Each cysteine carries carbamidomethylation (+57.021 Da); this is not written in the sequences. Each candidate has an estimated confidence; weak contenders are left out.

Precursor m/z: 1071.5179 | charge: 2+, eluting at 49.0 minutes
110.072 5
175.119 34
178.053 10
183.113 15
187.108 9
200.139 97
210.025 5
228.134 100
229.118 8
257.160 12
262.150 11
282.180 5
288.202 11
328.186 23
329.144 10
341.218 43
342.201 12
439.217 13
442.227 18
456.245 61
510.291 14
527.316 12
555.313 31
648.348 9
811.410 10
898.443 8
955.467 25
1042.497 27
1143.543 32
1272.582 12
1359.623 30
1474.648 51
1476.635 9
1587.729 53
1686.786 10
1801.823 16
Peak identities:
175.12	y1
288.20	y2
648.35	y5
811.41	y6
898.44	y7
955.47	y8
1042.50	y9
1143.54	y10
1272.58	y11
1359.62	y12
1474.65	y13
1587.73	y14
1686.79	y15
1801.82	y16
228.13	b2
341.22	b3
456.25	b4
555.31	b5
439.22	b4-NH3
200.14	a2
527.32	a5
229.12	internal LD
328.19	internal LDV
342.20	internal LLD
Likeliest peptide: NLLDVIDSETSGSYCSLLR
Confidence in the match: 99%
Chemical formula: C90H148N24O34S
Backbone bonds with an ion: 15 of 18
Observed mass: 2141.021 Da
Residues whose order the peaks leave open: N1-L2, C15-L17

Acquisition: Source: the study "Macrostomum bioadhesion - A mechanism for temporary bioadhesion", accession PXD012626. The sample was taken from Macrostomum lignano. Conditions of this sample: strain: DV1; material: adhesive footprints. Proteolytic enzyme: trypsin. The spectra come from Q Exactive, and fragmentation was by HCD.